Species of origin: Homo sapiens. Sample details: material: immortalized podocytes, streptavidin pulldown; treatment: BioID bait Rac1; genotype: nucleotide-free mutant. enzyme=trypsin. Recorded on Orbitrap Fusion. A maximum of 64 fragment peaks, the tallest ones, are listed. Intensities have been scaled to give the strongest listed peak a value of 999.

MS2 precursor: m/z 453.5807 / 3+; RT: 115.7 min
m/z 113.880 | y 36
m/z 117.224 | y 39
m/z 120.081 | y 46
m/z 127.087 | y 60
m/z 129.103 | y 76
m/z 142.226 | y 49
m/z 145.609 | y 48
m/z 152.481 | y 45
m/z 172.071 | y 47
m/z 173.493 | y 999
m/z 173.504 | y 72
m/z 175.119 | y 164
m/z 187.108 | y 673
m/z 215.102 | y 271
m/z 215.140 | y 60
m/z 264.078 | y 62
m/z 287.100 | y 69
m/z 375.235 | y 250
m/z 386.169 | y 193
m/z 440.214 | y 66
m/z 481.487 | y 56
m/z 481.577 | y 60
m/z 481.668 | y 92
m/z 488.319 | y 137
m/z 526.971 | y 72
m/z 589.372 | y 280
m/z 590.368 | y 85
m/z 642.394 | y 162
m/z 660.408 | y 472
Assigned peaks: 175.119 is y1 +R; 375.235 is y3 +LS; 488.319 is y4 +I; 589.372 is y5 +T; 660.408 is y6 +A; 215.102 is b2 +DV; 642.394 is y6-18; 187.108 is a2; 172.071 is GN internal; 215.140 is TI internal; 287.100 is GND internal; 386.169 is VGND internal
Plausible peptides:
  DVVGNDVATILSR (confidence 0.99)
PTMs: none; Calculated monoisotopic mass: 1357.7201 Da; Precursor error: +0.1 ppm; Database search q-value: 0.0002; Taxon: Homo sapiens; Neutral mass: 1357.720 Da; Order not shown by the fragments: D1-V2, V3-V7, L11-S12